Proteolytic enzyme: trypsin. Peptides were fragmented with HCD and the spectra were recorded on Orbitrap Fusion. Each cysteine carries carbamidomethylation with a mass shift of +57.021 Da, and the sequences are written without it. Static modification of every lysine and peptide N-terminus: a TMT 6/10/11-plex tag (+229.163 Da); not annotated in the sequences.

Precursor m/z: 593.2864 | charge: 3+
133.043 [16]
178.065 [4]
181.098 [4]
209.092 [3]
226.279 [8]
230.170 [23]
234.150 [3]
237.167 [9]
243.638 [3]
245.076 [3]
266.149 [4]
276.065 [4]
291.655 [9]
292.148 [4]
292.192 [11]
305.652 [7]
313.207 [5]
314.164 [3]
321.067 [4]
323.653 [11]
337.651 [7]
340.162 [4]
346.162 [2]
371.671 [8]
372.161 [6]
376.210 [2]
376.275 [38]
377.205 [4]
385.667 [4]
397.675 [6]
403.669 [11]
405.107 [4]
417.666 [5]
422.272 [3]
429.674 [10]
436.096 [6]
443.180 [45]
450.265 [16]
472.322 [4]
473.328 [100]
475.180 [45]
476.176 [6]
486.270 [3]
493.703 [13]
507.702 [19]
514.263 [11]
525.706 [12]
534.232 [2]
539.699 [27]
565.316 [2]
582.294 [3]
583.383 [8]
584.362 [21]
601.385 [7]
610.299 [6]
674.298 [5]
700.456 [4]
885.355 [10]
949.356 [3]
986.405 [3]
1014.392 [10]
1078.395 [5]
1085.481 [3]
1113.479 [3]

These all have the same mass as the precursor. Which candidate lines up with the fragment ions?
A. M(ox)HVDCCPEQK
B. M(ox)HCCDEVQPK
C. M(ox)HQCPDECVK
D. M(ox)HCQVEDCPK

Answer: B, M(ox)HCCDEVQPK. Matched b and y fragment ions: 3 for A, 14 for B, 3 for C and 7 for D.

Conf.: 99%
Peak annotations:
imm. C(cam) 133.043
cleaved tag 230.170
y2^2+ 237.167
internal-DE 245.076
internal-CD 276.065
internal-CC 321.067
b3^2+ 337.651
y1 376.275
b1 377.205
internal-CDE 405.107
b4^2+ 417.666
internal-CCD 436.096
b2-CH4SO 450.265
y2 473.328
b5^2+ 475.180
a2 486.270
b2 514.263
b6^2+ 539.699
y3-NH3 584.362
y3 601.385
b3-CH4SO 610.299
b3 674.298
y4 700.456
b5-CH4SO 885.355
b5 949.356
b6-CH4SO 1014.392
b6 1078.395